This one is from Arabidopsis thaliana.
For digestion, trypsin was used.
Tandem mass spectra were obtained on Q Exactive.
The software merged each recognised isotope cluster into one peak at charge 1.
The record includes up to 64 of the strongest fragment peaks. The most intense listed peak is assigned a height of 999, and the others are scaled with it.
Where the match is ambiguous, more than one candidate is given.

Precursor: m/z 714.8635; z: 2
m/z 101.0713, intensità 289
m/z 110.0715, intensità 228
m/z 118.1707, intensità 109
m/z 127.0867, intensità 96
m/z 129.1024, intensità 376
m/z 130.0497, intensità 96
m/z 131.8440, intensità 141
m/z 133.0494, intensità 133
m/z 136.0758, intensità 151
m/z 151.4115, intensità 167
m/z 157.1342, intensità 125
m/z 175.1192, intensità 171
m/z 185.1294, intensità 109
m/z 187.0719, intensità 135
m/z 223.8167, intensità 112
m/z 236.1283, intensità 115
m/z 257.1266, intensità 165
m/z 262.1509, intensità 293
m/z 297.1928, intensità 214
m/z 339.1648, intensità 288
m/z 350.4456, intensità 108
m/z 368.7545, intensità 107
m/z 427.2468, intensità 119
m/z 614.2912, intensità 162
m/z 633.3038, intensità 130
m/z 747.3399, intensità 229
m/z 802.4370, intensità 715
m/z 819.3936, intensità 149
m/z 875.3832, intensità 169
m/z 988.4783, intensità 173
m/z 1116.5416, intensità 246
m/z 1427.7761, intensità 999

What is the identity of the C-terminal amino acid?
That is arginine (R).

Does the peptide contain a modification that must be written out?
No.

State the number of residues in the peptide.
Residue count: 12.

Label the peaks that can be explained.
175.1192: y1
262.1509: y2
633.3038: y5
747.3399: y6
875.3832: y7
988.4783: y8
1116.5416: y9
185.1294: b2
614.2912: y10-NH3^2
157.1342: a2
101.0713: immonium Q

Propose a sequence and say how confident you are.
LAQQLQNQQDSR
How sure: confident, 99%
Other contenders: none

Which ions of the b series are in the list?
b2.